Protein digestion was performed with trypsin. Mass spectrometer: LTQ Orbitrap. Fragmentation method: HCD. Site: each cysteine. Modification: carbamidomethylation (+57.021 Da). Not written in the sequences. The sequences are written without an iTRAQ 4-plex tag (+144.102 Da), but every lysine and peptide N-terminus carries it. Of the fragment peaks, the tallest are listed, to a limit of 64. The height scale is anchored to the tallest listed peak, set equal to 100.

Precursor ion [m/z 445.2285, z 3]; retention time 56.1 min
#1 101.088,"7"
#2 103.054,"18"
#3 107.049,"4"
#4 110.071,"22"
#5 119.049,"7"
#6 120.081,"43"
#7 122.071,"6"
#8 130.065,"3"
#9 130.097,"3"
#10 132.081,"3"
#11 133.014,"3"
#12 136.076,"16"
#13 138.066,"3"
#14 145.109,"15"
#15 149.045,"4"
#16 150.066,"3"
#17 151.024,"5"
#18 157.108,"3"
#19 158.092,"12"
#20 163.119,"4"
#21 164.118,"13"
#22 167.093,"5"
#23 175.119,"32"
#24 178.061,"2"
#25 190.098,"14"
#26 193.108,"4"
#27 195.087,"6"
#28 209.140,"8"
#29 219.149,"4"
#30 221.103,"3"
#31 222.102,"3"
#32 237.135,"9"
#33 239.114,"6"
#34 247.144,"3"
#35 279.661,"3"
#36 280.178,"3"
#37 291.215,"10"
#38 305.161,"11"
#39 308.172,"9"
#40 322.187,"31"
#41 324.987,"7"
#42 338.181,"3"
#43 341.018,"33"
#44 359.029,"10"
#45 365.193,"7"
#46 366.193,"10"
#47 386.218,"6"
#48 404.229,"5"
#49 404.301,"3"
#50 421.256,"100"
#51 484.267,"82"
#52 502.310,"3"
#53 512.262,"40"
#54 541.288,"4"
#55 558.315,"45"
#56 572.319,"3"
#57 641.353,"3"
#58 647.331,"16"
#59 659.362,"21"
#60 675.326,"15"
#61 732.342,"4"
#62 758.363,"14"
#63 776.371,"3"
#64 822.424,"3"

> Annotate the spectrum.
y1 +R 175.119, y2 +F 322.187, y3 +V 421.256, y4 +H 558.315, y4^2 279.661, y5 +T 659.362, y6 +Y 822.424, b1 +Y 308.172, b2 +G 365.193, b3 +F 512.262, b4 +Y 675.326, b5 +T 776.371, y1-H2O 157.108, y1-NH3 158.092, y2-NH3 305.161, y3-NH3 404.229, y4-NH3 541.288, y5-H2O 641.353, b5-H2O 758.363, a1 280.178, a3 484.267, a4 647.331, int(HV-CO) 209.140, int(VF-CO) 219.149, int(TH-H2O) 221.103, int(HV) 237.135, int(TH) 239.114, int(VF) 247.144, int(THV) 338.181, Imm-H 110.071, Imm-F 120.081, Imm-Y 136.076, cleaved tag 145.109

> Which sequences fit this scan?
YGFYTHVFR
Chance of being right: 99%
Also possible: nothing close

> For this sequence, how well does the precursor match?
-7.5 ppm, based on a calculated m/z of 445.2318.

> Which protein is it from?
Prothrombin (F2, P00734), residues 600 to 608; the same sequence is also encoded elsewhere (other genes: 1).